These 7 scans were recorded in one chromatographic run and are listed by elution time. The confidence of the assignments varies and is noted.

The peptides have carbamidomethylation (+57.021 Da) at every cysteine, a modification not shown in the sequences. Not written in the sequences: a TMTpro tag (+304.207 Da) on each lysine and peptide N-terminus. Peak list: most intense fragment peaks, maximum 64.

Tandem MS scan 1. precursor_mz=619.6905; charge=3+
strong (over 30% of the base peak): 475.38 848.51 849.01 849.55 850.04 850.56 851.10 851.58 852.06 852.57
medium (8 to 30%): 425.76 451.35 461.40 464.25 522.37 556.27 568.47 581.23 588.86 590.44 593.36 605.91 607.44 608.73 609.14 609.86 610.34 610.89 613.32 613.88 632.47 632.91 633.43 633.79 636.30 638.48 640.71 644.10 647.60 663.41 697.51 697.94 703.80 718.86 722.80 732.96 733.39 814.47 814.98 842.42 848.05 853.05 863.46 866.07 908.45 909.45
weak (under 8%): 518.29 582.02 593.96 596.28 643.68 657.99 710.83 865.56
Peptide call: KLVWEEAMSR
Probability correct: 99%
Could also be: none close
Observed mass: 1856.050 Da
Peak identities: 464.25: y4, 475.38: b3 2+, 568.47: b4 2+, 593.36: y5, 632.91: b5 2+, 697.51: b6 2+, 732.96: b7 2+, 908.45: y7, 909.45: y7 isotope

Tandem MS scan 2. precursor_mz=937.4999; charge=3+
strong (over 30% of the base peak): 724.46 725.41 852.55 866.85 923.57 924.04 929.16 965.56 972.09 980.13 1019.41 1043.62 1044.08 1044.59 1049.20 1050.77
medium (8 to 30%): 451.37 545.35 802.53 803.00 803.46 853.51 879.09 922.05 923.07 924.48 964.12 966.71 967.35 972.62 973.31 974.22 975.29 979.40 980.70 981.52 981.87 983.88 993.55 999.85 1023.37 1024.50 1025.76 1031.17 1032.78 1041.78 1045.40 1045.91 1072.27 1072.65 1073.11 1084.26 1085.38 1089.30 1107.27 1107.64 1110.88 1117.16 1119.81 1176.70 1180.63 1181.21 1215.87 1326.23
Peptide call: LQ[+0.9840]SGTHCLWTDQLLQGSEK
Probability correct: 75%
Could also be: LQSGTHCLWTDQ[+0.9840]LLQGSEK (10%); LQSGTHCLWTDQLLQGSEK via the M+1 peak (5%)
Observed mass: 2809.478 Da
Peak identities for the leading candidate: 451.37: y1, 545.35: b7 2+, 724.46: y4, 725.41: y4 isotope, 803.00: b11 2+, 852.55: y5, 853.51: y5 isotope, 866.85: b12 2+, 923.57: b13 2+, 965.56: y6, 980.13: b14 2+, 1044.08: b15 2+, 1072.65: b16 2+ or b7-NH3, 1089.30: y16 2+, 1107.27: b17-H2O 2+, 1180.63: b18 2+

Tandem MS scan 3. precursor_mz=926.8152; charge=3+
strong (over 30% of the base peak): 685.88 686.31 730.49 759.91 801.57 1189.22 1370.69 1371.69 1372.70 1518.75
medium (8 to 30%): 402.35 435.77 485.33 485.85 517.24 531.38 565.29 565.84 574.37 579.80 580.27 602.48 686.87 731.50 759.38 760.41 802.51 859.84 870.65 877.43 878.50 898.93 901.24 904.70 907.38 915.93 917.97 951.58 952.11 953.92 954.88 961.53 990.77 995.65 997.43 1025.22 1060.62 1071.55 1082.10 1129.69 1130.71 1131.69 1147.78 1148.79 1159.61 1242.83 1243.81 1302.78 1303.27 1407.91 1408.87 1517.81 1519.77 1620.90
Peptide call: LIAQACVSIFPDSGHFN[+0.9840]VDNIR
Probability correct: 70%
Could also be: none close
Observed mass: 2777.424 Da
Peak identities: 402.35: y3, 517.24: y4, 531.38: b2, 602.48: b3, 685.88: y12 2+, 730.49: b4, 759.91: y13 2+, 801.57: b5, 802.51: b5 isotope, 859.84: y15 2+, 878.50: y7, 961.53: b6, 1025.22: y18 2+, 1060.62: b7, 1082.10: b17 2+, 1129.69: b8-H2O, 1130.71: b8-NH3, 1147.78: b8, 1148.79: b8 isotope, 1159.61: y10, 1189.22: b19 2+, 1242.83: b9-H2O, 1243.81: b9-H2O isotope, 1302.78: b21 2+, 1371.69: y12, 1372.70: y12 isotope, 1407.91: b10, 1518.75: y13, 1519.77: y13 isotope

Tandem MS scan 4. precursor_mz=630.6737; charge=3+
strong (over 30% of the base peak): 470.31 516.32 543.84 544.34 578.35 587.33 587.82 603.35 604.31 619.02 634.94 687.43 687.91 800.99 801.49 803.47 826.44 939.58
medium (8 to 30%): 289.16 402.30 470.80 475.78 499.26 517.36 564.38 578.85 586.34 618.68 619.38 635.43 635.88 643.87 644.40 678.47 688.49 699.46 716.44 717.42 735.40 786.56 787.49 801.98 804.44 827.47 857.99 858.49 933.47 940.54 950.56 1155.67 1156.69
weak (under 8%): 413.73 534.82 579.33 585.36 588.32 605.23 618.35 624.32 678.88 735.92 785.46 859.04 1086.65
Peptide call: GTTFDLFSISNINR via the M+1 peak
Probability correct: 99%
Could also be: none close
Observed mass: 1888.999 Da (M+1 peak)
Peak identities: 289.16: y2, 402.30: y3, 413.73: b5 2+, 475.78: y8 2+, 499.26: y4-NH3, 516.32: y4, 517.36: y4 isotope, 534.82: b7-H2O 2+, 543.84: b7 2+, 564.38: b3, 578.35: b8-H2O 2+, 585.36: y5-H2O, 586.34: y5-NH3, 587.33: b8 2+, 603.35: y5, 604.31: y5 isotope, 624.32: prec-H2O 3+, 634.94: b9-H2O 2+, 643.87: b9 2+, 678.47: b10-H2O 2+, 687.43: b10 2+, 699.46: y6-NH3, 716.44: y6, 717.42: y6 isotope, 735.40: b11-H2O 2+, 785.46: y7-H2O, 800.99: b12 2+, 803.47: y7, 804.44: y7 isotope, 826.44: b5, 827.47: b5 isotope, 857.99: b13 2+, 933.47: y8-NH3, 939.58: b6, 940.54: b6 isotope, 950.56: y8, 1086.65: b7, 1155.67: b8-H2O, 1156.69: b8-H2O isotope

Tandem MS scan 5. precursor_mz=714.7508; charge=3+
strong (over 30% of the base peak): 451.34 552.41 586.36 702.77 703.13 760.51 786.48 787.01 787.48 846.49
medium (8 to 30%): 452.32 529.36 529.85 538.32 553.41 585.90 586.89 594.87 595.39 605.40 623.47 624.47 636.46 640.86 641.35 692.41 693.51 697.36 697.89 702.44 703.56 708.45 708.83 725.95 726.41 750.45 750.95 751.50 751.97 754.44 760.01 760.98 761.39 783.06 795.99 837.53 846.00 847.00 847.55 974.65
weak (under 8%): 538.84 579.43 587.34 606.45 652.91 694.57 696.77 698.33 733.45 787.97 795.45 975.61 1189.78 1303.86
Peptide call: VESLLQTLDQSATK via the M+1 peak
Probability correct: 99%
Could also be: none close
Observed mass: 2141.231 Da (M+1 peak)
Peak identities: 451.34: y1, 452.32: y1 isotope, 529.36: b7-H2O 2+, 538.32: b7 2+, 552.41: y2, 553.41: y2 isotope, 585.90: b8-H2O 2+, 594.87: b8 2+, 605.40: y3-H2O, 623.47: y3, 624.47: y3 isotope, 733.45: b4, 750.95: b11-H2O 2+, 760.01: b11 2+, 786.48: b12-H2O 2+, 795.45: b12 2+, 846.00: b13 2+, 974.65: b6, 975.61: b6 isotope, 1303.86: b9

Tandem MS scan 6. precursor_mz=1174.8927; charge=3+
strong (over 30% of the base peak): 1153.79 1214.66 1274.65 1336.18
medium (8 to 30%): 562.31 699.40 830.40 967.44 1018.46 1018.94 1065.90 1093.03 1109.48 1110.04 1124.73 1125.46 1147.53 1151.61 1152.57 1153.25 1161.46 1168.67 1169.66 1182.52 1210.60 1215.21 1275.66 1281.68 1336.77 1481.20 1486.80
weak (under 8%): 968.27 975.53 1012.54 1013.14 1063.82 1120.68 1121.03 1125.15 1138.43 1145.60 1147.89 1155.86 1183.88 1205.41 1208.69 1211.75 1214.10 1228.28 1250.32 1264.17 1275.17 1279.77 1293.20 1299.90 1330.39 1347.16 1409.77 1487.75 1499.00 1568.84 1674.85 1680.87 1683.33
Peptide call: M[+15.9949]CSEFWLPDTFGYSAQLPQIMHGCGIR via the M+1 peak
Probability correct: 85%
Could also be: none close
Observed mass: 3521.656 Da (M+1 peak)
Peak identities: 562.31: y5, 699.40: y6 or b3, 830.40: y7, 975.53: b5, 1012.54: b14-H2O 2+, 1018.94: y18 2+, 1121.03: b16 2+, 1124.73: y20 2+, 1151.61: y10-NH3, 1161.46: b6, 1168.67: y10, 1169.66: y10 isotope, 1274.65: b7, 1281.68: y11, 1409.77: y12, 1486.80: b9, 1487.75: b9 isotope

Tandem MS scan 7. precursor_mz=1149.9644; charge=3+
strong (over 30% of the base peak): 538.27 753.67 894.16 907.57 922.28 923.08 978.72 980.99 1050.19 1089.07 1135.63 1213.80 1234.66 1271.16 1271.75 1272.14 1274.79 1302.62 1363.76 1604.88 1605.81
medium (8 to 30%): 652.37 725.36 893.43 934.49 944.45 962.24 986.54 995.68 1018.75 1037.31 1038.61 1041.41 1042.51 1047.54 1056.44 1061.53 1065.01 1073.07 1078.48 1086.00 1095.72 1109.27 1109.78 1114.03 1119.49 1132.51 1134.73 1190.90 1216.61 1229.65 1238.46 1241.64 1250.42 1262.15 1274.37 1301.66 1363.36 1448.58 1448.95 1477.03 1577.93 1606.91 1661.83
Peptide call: EDYLDVYVFGVGPLVDQVNINALASK via the M+1 peak
Probability correct: 45%
Could also be: EDYLDVYVFGVGPLVDQVN[+0.9840]INALASK (40%)
Deamidation and a 13C precursor both add about 1 Da.
Observed mass: 3446.871 Da (M+1 peak)
Peak identities for the leading candidate: 538.27: y2, 893.43: y14 2+, 907.57: y6, 922.28: y15 2+, 1134.73: y8, 1271.16: b20 2+, 1301.66: b8, 1363.36: b22 2+, 1448.58: b9, 1477.03: y11, 1604.88: b11, 1661.83: b12

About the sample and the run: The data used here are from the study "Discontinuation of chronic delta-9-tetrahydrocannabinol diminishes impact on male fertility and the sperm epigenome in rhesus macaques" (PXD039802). Origin (species): Macaca mulatta. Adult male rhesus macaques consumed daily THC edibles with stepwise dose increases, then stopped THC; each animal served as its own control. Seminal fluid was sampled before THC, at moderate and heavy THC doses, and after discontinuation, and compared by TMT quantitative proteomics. Protein cleavage by trypsin. The experiment used Orbitrap Fusion as its mass spectrometer. Fragment tolerance: 0.5 m/z.